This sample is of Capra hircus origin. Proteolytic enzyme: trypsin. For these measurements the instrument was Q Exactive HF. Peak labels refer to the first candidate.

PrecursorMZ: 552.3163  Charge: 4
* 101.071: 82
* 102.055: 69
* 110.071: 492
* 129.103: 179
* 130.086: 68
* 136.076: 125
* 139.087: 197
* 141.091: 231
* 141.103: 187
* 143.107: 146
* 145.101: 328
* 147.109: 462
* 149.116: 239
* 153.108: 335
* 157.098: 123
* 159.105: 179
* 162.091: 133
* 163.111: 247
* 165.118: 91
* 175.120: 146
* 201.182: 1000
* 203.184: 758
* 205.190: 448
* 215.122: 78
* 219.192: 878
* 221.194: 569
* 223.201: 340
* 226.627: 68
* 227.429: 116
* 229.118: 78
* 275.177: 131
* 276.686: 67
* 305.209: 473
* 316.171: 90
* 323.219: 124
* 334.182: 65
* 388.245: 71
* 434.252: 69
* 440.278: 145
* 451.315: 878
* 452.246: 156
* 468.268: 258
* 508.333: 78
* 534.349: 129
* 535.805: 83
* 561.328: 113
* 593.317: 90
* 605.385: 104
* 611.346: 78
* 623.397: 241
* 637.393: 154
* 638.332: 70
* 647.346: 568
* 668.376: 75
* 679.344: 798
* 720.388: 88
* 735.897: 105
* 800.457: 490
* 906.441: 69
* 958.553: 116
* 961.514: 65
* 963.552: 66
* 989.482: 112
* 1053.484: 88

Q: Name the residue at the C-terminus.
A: Lysine (K).

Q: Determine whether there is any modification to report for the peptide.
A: Modified: yes (an iTRAQ 8-plex tag on the N-terminus, oxidation on M1, an iTRAQ 8-plex tag on K4 and an iTRAQ 8-plex tag on K12).

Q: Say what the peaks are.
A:
y2++ 276.686
cleaved tag 305.209
y1 451.315
b1 452.246
y2-H2O 534.349
b4++ 535.805
b5++ 593.317
y3-H2O 605.385
y3 623.397
b7++ 679.344
b8++ 735.897

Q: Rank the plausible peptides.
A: (+304.21)-M(+15.99)ADK(+304.21)DGDLIATK(+304.21) (confidence 0.99)